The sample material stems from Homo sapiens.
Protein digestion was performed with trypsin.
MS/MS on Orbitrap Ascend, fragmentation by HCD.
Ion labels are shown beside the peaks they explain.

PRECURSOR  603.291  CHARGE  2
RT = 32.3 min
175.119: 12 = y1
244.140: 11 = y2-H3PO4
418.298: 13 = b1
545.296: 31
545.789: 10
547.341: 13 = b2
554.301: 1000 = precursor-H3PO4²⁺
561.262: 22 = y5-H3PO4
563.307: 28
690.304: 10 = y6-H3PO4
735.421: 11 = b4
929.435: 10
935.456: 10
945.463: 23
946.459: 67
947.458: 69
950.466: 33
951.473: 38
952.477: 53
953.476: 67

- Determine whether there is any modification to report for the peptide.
  Yes, this peptide has a TMTpro tag on the N-terminus and phosphorylation on S6.

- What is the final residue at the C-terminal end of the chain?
  R = arginine.

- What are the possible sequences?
  #1 [TMTpro]-LESTES[Phospho]R	98%